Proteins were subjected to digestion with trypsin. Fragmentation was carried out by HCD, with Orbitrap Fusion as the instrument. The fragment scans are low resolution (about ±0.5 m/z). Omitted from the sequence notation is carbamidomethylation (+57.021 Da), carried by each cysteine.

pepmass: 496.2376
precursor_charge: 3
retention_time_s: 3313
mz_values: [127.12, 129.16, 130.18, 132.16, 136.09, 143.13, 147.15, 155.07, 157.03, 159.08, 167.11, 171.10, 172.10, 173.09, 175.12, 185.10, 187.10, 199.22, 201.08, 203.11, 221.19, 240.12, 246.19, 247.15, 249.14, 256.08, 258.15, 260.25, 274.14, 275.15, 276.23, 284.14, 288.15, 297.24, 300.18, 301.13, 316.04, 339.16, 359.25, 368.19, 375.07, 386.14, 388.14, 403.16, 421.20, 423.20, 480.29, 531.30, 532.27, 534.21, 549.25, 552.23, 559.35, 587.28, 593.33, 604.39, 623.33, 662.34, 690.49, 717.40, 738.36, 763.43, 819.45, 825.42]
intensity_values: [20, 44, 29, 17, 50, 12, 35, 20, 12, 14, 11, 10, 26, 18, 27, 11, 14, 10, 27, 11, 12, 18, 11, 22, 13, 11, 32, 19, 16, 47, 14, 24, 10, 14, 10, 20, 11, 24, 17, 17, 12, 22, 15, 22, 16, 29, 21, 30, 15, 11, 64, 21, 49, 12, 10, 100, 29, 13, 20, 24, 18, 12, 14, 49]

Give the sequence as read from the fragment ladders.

A neutral mass of 1485.691 Da follows from the precursor at m/z 496.2376 with charge 3+.

y ladder, starting at 19.018 for water plus a proton, read from the C-terminus:
y1 147.15: +128.13 = K/Q
y3 423.20: +276.05 = a gap (could be E + F, or E + M(+15.99), or L/I + Y, in either order)
y4 552.23: +129.03 = E
y5 623.33: +71.10 = A
y6 738.36: +115.03 = D
y7 825.42: +87.06 = S
From the end of the y ladder to the whole peptide (MH+): 661.28 = an unresolved gap

Take a proton (1.007) as the start and read the b series from the N-terminus:
b2 258.15: +257.14 = a gap (could be A + W, or C(+57.02) + P, or E + K/Q, or R + T, in either order)
b3 386.14: +127.99 = K/Q
b4 549.25: +163.11 = Y
b5 662.34: +113.09 = L/I

These steps get as far as [257.14 Da](K/Q)YLSDAE[276.05 Da](K/Q), leaving the gaps open. Each L may be isoleucine.

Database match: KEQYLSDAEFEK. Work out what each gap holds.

257.14: KE, 257.138 by calculation
276.05: FE, 276.111 by calculation
Its calculated mass is 1485.699 Da, and the precursor gives 1485.691.

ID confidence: 0.99
Peak identities:
ion	m/z
y1	147.15
y3	423.20
y4	552.23
y5	623.33
y6	738.36
y7	825.42
b2	258.15
b3	386.14
b4	549.25
b4²⁺	275.15
b5	662.34
y1-H2O	129.16
y4-H2O	534.21
b2-H2O	240.12
b3-H2O	368.19
immonium Y	136.09